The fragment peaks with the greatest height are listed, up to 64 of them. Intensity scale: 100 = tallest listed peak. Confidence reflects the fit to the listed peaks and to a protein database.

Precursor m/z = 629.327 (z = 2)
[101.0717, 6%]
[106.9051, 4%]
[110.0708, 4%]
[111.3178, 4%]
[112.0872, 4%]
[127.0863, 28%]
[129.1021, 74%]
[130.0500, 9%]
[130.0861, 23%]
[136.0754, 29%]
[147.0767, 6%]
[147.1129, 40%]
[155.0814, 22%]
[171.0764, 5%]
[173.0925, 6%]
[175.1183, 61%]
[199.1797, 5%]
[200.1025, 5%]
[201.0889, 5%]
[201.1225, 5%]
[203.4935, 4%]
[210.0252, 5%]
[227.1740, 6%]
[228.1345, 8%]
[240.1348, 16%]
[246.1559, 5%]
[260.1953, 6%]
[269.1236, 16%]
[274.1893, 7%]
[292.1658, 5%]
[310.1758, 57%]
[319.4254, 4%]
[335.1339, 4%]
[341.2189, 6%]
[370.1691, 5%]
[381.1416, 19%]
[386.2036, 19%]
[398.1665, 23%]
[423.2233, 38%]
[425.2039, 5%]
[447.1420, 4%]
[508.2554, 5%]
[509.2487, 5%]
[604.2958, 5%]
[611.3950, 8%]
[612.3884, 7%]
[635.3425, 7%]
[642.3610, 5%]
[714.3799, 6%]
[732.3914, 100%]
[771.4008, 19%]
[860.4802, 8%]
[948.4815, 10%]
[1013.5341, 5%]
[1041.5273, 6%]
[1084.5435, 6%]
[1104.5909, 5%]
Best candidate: GPNEKPPLDYK - 99%
Monoisotopic mass: 1256.6401 Da
Matched intensity: 64%
Bonds covered: 8 of 10
Neutral mass: 1256.639 Da
Order taken from the database: G1-P2, P7-L8
Peak annotations:
[101.0717, 6%] <n/a>
[106.9051, 4%] <n/a>
[110.0708, 4%] <n/a>
[111.3178, 4%] <n/a>
[112.0872, 4%] <n/a>
[127.0863, 28%] <a2>
[129.1021, 74%] <y1-H2O>
[130.0500, 9%] <n/a>
[130.0861, 23%] <y1-NH3>
[136.0754, 29%] <Imm-Y>
[147.0767, 6%] <n/a>
[147.1129, 40%] <y1>
[155.0814, 22%] <b2>
[171.0764, 5%] <n/a>
[173.0925, 6%] <n/a>
[175.1183, 61%] <n/a>
[199.1797, 5%] <n/a>
[200.1025, 5%] <n/a>
[201.0889, 5%] <n/a>
[201.1225, 5%] <n/a>
[203.4935, 4%] <n/a>
[210.0252, 5%] <n/a>
[227.1740, 6%] <n/a>
[228.1345, 8%] <n/a>
[240.1348, 16%] <n/a>
[246.1559, 5%] <n/a>
[260.1953, 6%] <n/a>
[269.1236, 16%] <b3>
[274.1893, 7%] <n/a>
[292.1658, 5%] <y2-H2O>
[310.1758, 57%] <y2>
[319.4254, 4%] <n/a>
[335.1339, 4%] <n/a>
[341.2189, 6%] <n/a>
[370.1691, 5%] <a4>
[381.1416, 19%] <b4-NH3>
[386.2036, 19%] <n/a>
[398.1665, 23%] <b4>
[423.2233, 38%] <int PPLD>
[425.2039, 5%] <y3>
[447.1420, 4%] <n/a>
[508.2554, 5%] <b5-H2O>
[509.2487, 5%] <n/a>
[604.2958, 5%] <n/a>
[611.3950, 8%] <n/a>
[612.3884, 7%] <n/a>
[635.3425, 7%] <y5>
[642.3610, 5%] <n/a>
[714.3799, 6%] <y6-H2O>
[732.3914, 100%] <y6>
[771.4008, 19%] <n/a>
[860.4802, 8%] <y7>
[948.4815, 10%] <b9>
[1013.5341, 5%] <n/a>
[1041.5273, 6%] <n/a>
[1084.5435, 6%] <n/a>
[1104.5909, 5%] <n/a>

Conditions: The peptides result from digestion with trypsin. Analysis was carried out on Q Exactive.